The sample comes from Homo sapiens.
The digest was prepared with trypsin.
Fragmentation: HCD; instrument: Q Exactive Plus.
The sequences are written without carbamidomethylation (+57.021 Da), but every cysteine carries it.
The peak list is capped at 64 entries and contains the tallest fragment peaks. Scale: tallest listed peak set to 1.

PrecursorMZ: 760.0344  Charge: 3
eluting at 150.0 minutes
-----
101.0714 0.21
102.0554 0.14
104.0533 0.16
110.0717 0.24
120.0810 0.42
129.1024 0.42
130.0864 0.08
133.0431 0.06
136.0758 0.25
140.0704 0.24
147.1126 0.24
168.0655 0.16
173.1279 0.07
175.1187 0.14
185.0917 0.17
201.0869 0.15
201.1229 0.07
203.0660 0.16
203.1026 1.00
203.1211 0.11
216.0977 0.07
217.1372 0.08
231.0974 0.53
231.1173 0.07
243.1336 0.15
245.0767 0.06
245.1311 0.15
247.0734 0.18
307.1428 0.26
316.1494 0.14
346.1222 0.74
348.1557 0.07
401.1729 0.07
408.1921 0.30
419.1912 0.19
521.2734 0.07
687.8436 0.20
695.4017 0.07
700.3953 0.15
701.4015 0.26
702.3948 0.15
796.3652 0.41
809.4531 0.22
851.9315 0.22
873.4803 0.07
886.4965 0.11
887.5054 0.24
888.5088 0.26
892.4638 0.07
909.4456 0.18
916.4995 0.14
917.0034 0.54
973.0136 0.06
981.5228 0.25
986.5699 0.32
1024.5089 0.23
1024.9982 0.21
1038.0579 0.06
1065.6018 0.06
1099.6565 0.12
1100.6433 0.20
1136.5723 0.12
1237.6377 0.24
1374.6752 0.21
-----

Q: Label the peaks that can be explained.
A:
203.1026,a2
346.1222,b3
231.0974,b2
129.1024,y1-H2O
796.3652,y7
408.1921,y3
307.1428,y2
1237.6377,y11
147.1126,y1
110.0717,H immonium
1024.5089,y18^2
851.9315,y15^2
101.0714,Q immonium
1374.6752,y12
687.8436,y12^2
247.0734,int DM
909.4456,y8
104.0533,M immonium
245.1311,int ML
102.0554,E immonium
1136.5723,y10
203.1211,int MV-CO
217.1372,int ML-CO
130.0864,y1-NH3
892.4638,y16-H2O^2
216.0977,int SQ
231.1173,int MV
521.2734,y4
133.0431,C(cam) immonium
245.0767,int ED

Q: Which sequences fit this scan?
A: TEDMVSQLHTNLLGSMLTCK
Certainty: firm

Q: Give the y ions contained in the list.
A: y1, y2, y3, y4, y7, y8, y10, y11, y12, y15 and y18.

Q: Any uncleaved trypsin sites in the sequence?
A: Count: 0.